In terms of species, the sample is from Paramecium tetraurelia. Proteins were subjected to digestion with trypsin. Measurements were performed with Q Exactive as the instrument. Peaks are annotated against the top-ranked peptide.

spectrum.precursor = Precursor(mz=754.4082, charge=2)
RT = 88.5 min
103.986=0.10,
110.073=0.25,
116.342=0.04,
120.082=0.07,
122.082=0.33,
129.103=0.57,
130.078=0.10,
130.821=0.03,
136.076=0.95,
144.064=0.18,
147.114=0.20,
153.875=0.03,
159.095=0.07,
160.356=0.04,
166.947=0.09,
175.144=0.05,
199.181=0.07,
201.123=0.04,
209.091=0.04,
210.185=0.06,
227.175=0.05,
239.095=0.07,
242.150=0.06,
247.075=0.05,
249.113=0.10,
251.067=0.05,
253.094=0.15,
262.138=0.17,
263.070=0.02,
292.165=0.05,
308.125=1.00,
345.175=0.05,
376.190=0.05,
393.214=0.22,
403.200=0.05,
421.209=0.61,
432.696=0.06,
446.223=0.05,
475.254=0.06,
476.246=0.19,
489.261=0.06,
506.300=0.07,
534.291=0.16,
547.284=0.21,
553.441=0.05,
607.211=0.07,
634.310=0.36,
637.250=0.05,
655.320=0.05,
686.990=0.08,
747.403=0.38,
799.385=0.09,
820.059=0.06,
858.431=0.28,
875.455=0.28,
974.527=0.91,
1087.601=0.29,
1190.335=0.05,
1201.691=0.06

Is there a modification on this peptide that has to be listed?
None.

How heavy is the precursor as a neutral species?
The neutral mass is 1506.802 Da, from (m/z − 1.00728) × 2.

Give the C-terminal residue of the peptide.
Lysine, K.

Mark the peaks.
- 147.114: y1
- 476.246: y4
- 547.284: y5
- 634.310: y6
- 747.403: y7
- 875.455: y8
- 974.527: y9
- 1087.601: y10
- 308.125: b3
- 421.209: b4
- 534.291: b5
- 129.103: y1-H2O
- 345.175: y3-NH3
- 858.431: y8-NH3
- 403.200: b4-H2O
- 393.214: a4
- 506.300: a5
- 199.181: int. LI-CO
- 201.123: int. LS
- 227.175: int. LI
- 242.150: int. QL
- 136.076: imm(Y)

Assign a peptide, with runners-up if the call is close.
- SGYLIVQLSANNTK (secure)

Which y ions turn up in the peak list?
y1, y4, y5, y6, y7, y8, y9 and y10.